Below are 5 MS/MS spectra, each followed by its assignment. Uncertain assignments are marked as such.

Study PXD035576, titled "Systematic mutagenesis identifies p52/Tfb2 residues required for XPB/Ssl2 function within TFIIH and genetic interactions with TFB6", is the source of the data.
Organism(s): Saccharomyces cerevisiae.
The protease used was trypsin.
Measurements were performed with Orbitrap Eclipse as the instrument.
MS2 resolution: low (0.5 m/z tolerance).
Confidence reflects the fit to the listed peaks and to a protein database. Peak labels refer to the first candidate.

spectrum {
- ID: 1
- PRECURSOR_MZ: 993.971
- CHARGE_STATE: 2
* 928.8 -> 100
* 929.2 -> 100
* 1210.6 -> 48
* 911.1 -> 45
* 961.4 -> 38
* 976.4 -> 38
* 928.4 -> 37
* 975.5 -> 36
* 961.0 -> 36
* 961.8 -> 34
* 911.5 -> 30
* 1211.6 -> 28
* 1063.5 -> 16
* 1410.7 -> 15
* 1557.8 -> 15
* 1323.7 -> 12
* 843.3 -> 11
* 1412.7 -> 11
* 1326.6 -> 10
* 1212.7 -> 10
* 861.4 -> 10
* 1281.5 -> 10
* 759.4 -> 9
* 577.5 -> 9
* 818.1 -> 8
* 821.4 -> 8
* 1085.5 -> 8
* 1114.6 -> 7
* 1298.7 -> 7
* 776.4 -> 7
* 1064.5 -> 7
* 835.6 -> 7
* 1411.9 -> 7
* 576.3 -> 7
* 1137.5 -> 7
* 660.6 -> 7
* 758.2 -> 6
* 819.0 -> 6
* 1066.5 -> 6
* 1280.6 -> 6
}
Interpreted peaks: {"577.5": "y5", "821.4": "y7 +DE", "1063.5": "y9 +QN", "1210.6": "y10 +F", "1323.7": "y11 +I", "1410.7": "y12 +S", "1557.8": "y13 +F", "843.3": "y14^2 +Q", "576.3": "b4", "776.4": "b6 +SI", "1280.6": "b10", "758.2": "b6-18", "759.4": "b6-17", "1137.5": "a9", "1064.5": "y9 M+1", "1211.6": "y10 M+1", "1411.9": "y12 M+1"}
Best hit: WNQFSIFQNDETTLSR with an M+1 precursor (confidence 99%)
Modified residues: none
Monoisotopic mass: 1984.9279 Da
Species: Saccharomyces cerevisiae

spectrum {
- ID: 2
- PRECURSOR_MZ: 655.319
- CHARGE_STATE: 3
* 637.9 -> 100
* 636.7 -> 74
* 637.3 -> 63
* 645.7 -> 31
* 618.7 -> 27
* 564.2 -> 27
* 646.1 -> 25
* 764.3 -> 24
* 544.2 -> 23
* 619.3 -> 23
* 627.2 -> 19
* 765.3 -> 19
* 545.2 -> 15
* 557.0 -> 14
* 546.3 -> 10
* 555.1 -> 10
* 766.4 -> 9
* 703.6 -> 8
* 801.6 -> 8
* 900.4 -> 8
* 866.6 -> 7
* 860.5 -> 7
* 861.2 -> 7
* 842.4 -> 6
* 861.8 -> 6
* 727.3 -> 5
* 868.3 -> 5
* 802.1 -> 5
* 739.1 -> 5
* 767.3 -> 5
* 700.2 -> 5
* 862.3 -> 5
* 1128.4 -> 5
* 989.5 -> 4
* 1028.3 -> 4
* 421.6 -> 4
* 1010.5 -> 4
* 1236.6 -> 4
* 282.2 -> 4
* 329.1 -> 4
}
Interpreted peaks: {"564.2": "y4", "842.4": "y6 +DY", "989.5": "y7 +F", "860.5": "b8", "1236.6": "b11 +NFD", "618.7": "b11^2", "700.2": "b12^2 +Y"}
Best hit: LVLASNFDNFDYFNQR with an M+1 precursor (confidence 85%)
Modified residues: none
Monoisotopic mass: 1961.9272 Da
Species: Saccharomyces cerevisiae

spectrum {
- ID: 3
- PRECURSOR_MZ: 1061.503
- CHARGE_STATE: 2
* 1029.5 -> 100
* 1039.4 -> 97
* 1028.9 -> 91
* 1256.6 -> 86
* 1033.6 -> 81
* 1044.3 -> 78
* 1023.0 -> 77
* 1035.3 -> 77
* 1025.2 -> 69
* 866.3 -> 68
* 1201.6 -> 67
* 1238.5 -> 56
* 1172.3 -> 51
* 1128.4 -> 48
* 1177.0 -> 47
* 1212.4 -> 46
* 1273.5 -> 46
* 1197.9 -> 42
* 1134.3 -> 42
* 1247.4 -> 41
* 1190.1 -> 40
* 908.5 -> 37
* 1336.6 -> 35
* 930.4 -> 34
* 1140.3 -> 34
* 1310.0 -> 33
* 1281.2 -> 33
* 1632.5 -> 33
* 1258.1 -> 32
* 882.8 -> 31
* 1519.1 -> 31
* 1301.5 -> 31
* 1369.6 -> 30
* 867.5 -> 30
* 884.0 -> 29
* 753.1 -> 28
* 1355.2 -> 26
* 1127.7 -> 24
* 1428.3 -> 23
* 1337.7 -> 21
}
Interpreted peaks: {"753.1": "y7", "866.3": "y8 +L", "1336.6": "y12", "1127.7": "b10", "1256.6": "b11 +E", "1369.6": "b12 +L", "867.5": "y8 M+1", "1337.7": "y12 M+1"}
Best hit: ELDSLDLNNLELGGLNMDF (confidence 55%)

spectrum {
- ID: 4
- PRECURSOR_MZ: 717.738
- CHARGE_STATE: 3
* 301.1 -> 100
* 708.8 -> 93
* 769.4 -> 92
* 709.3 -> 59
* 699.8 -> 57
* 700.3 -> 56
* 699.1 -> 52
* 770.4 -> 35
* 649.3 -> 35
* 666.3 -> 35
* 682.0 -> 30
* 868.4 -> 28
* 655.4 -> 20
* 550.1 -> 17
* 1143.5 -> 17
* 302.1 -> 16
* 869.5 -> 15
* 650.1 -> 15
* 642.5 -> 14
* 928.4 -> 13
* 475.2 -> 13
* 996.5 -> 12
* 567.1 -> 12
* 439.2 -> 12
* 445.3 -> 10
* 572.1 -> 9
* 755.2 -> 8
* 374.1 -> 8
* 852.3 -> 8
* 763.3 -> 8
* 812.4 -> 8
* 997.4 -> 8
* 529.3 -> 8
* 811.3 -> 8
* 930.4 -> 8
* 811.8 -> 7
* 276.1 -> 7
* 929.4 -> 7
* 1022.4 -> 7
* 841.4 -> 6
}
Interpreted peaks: {"529.3": "y5", "642.5": "y6 +L", "841.4": "y8 +QA", "928.4": "y9 +S", "700.3": "y13^2", "655.4": "b12^2", "755.2": "b14^2 +QA", "811.3": "b15^2 +L", "996.5": "a9", "929.4": "y9 M+1"}
Best hit: GKKPQPDWSVVSQALPTLAK with an M+1 precursor (confidence 80%)

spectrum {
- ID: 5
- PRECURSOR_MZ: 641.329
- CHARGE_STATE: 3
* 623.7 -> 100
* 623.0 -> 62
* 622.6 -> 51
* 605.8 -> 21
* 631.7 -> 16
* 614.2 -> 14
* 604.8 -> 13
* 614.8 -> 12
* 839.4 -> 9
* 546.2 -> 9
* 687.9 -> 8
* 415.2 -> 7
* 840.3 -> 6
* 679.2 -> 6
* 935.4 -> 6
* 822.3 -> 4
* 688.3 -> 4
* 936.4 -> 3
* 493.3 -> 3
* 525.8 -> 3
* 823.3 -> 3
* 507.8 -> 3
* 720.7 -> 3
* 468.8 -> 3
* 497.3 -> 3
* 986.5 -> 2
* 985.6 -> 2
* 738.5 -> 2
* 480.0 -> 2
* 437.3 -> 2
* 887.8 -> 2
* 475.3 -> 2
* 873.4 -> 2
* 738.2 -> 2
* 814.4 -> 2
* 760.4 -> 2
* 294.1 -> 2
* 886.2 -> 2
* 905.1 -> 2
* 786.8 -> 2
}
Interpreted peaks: {"546.2": "y6", "822.3": "y8 +EM[Oxidation]", "935.4": "y9 +L", "614.2": "b6", "873.4": "b9 +GN[Deamidated]S", "986.5": "b10 +I", "614.8": "b12^2 +LE", "688.3": "b13^2 +M[Oxidation]", "605.8": "b12-18^2", "936.4": "y9 M+1"}
Best hit: KTLDVGGN[Deamidated]SILEM[Oxidation]PSGTGK with an M+1 precursor (confidence 30%); else KTLDVGGNSILEM[Oxidation]PSGTGK with an M+2 precursor (confidence 5%)
The extra dalton could be deamidation or an isotope peak.